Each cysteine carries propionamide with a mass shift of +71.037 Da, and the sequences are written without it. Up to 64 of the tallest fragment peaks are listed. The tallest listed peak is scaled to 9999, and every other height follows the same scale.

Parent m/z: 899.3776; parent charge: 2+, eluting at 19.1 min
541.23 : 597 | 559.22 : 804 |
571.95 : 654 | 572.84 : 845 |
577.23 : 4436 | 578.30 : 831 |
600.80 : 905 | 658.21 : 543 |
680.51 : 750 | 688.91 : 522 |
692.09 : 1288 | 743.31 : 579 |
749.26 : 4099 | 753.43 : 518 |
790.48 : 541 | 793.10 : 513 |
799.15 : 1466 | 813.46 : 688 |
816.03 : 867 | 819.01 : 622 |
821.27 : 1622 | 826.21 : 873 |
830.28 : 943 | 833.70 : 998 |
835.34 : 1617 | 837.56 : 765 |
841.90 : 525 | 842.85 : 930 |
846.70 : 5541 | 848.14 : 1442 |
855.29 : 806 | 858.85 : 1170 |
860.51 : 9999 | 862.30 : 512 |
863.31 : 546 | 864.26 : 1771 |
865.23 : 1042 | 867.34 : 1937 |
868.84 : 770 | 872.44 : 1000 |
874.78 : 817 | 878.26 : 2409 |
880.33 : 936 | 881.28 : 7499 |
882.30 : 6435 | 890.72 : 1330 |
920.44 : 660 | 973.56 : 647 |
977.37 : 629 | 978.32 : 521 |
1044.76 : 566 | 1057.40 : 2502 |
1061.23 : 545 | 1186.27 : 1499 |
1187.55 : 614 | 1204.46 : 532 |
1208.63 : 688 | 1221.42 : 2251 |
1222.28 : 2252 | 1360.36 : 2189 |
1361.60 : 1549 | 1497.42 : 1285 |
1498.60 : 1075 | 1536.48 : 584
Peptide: NSVHCEHVEDEGESR (very high)
Mods: only the fixed ones
Molecular formula: C70H108N24O30S
Matched intensity: 31%
Bond coverage: 10 of 14
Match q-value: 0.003
Organism: Mus musculus
Marked peaks:
* 559.22 = y5-H2O+
* 577.23 = y5+
* 578.30 = y5+ 13C
* 692.09 = y6+
* 749.26 = y12++
* 799.15 = y13++
* 821.27 = y7+
* 878.26 = b7+
* 920.44 = y8+
* 977.37 = b8+
* 1057.40 = y9+
* 1186.27 = y10+
* 1204.46 = b10-NH3+
* 1221.42 = b10+
* 1360.36 = y11+
* 1497.42 = y12+
* 1498.60 = y12+ 13C
* 1536.48 = b13+

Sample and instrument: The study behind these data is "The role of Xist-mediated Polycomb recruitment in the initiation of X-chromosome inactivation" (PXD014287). Sample origin: Mus musculus. About 500 million differentiated ES cells were formaldehyde cross-linked, lysed and sonicated. Xist RNA was captured by ChIRP with biotinylated probes. Bound proteins were separated by bis-tris SDS-PAGE and analysed by LC-MS/MS on an LTQ Orbitrap Velos, searched with Byonic. Protein cleavage by trypsin. Note that the instrument was LTQ Orbitrap Velos. The fragment scans are low resolution (about ±0.5 m/z).